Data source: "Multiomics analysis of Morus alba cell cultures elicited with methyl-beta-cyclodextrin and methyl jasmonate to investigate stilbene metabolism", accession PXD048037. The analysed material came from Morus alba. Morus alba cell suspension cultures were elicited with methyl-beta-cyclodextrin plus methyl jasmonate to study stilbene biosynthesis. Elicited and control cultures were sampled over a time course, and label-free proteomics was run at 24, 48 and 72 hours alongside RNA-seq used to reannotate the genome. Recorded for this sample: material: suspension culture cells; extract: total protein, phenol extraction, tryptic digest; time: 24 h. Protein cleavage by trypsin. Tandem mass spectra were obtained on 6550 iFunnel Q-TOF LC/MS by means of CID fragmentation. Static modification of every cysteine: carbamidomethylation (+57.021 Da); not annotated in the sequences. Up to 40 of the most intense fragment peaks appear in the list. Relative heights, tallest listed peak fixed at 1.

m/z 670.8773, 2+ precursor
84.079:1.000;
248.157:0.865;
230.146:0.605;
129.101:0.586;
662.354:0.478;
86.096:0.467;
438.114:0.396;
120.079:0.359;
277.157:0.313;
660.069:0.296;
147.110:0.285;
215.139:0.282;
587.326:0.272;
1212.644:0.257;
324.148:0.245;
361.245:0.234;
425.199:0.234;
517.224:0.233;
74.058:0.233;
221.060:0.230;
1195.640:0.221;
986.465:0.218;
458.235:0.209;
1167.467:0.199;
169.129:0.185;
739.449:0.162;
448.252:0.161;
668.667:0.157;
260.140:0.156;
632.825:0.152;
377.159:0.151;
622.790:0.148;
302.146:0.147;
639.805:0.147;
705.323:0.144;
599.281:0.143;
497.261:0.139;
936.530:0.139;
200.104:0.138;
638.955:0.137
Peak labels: 147.110 y1, 248.157 y2, 361.245 y3, 936.530 y8, 1212.644 y10, 129.101 y1-18, 230.146 y2-18, 1195.640 y10-17, 458.235 b4-18, 662.354 prec-17(2+), 74.058 imm(T), 84.079 imm(K-17), 86.096 imm(L/I), 120.079 imm(F)
Candidate peptides:
1. KFEAEIYVLTK	0.99
PTMs: none | Molecular formula: C64H101N13O18 | Share of listed intensity explained: 53% | Stretches of unproven order: F2-E3, A4-V8